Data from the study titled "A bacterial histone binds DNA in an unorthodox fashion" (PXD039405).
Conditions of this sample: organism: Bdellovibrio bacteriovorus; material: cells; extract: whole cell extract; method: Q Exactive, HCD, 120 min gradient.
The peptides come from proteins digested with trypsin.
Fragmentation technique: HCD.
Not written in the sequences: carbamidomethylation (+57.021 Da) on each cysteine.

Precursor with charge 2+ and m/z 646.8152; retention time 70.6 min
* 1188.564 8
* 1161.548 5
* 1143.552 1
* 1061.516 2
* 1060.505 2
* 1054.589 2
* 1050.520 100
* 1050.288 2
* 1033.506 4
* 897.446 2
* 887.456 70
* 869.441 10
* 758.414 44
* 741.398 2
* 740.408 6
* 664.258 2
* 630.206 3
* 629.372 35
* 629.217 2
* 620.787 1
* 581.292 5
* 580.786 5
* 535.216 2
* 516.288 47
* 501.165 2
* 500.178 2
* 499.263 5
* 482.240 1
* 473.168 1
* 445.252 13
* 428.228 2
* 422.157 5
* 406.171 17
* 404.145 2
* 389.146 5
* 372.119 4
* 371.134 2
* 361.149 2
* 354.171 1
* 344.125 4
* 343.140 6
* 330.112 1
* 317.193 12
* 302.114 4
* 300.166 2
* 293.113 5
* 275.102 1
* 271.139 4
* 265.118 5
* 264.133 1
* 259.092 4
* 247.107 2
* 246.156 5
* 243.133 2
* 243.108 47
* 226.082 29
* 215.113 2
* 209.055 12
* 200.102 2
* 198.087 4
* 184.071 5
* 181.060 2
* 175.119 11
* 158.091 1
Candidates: {"NQYEEIAQAAR": 0.99}
Calculated monoisotopic mass: 1291.6157 Da
Precursor mass error: +0.1 ppm
Intensity explained: 85%
Bonds covered: 9 of 10
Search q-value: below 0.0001
Protein: fructose-bisphosphate aldolase (B9G79_07520, A0A1Z3N7L0)
Protein positions: 147-157
Protein's organism: Bdellovibrio bacteriovorus
Peak labels:
* 1188.564 8 = ?
* 1161.548 5 = y10-17
* 1143.552 1 = ?
* 1061.516 2 = ?
* 1060.505 2 = ?
* 1054.589 2 = ?
* 1050.520 100 = y9
* 1050.288 2 = ?
* 1033.506 4 = ?
* 897.446 2 = ?
* 887.456 70 = y8
* 869.441 10 = y8-18
* 758.414 44 = y7
* 741.398 2 = ?
* 740.408 6 = y7-18
* 664.258 2 = b5
* 630.206 3 = ?
* 629.372 35 = y6
* 629.217 2 = ?
* 620.787 1 = ?
* 581.292 5 = y10-18(2+) isotope
* 580.786 5 = y10-18(2+)
* 535.216 2 = b4
* 516.288 47 = y5
* 501.165 2 = ?
* 500.178 2 = ?
* 499.263 5 = y5-17
* 482.240 1 = ?
* 473.168 1 = ?
* 445.252 13 = y4
* 428.228 2 = y4-17
* 422.157 5 = internal YEE
* 406.171 17 = b3
* 404.145 2 = internal YEE-18
* 389.146 5 = b3-17
* 372.119 4 = ?
* 371.134 2 = ?
* 361.149 2 = ?
* 354.171 1 = ?
* 344.125 4 = ?
* 343.140 6 = ?
* 330.112 1 = ?
* 317.193 12 = y3
* 302.114 4 = ?
* 300.166 2 = y3-17
* 293.113 5 = internal YE
* 275.102 1 = internal YE-18
* 271.139 4 = internal AQA
* 265.118 5 = internal YE-28
* 264.133 1 = ?
* 259.092 4 = internal EE
* 247.107 2 = ?
* 246.156 5 = y2
* 243.133 2 = internal EI
* 243.108 47 = b2
* 226.082 29 = b2-17
* 215.113 2 = a2
* 209.055 12 = ?
* 200.102 2 = internal AQ
* 198.087 4 = ?
* 184.071 5 = ?
* 181.060 2 = ?
* 175.119 11 = y1
* 158.091 1 = y1-17